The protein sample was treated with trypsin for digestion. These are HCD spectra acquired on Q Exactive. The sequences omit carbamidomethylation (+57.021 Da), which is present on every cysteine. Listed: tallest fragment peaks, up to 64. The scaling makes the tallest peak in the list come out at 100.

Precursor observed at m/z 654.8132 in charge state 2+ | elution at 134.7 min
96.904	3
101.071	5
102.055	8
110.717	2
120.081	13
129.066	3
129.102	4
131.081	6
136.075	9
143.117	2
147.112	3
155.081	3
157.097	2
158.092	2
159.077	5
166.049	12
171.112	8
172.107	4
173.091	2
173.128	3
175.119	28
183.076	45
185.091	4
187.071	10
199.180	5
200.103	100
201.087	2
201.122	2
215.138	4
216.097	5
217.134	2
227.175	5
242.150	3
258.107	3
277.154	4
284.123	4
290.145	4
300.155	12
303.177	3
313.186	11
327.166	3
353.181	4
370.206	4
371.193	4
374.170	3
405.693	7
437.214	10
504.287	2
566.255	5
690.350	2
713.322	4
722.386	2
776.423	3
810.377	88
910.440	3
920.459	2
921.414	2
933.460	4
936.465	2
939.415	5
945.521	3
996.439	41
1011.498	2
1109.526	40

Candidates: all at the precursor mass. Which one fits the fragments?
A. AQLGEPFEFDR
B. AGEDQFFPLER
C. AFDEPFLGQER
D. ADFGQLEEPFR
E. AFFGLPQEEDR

A
Matched ions (b and y): 13 for A, 3 for B, 1 for C, 2 for D and 2 for E.

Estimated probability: 99%
Marked peaks:
101.071: immonium Q
102.055: immonium E
120.081: immonium F
143.117: internal LG-CO
158.092: y1-NH3
159.077: internal GE-CO
171.112: internal LG
172.107: a2
175.119: y1
183.076: b2-NH3
187.071: internal GE
200.103: b2
242.150: internal QL
284.123: internal GEP
290.145: y2
300.155: internal LGE
313.186: b3
353.181: b4-NH3
370.206: b4
374.170: internal EPF
405.693: y6++
437.214: y3
566.255: y4
713.322: y5
810.377: y6
921.414: y7-H2O
939.415: y7
996.439: y8
1109.526: y9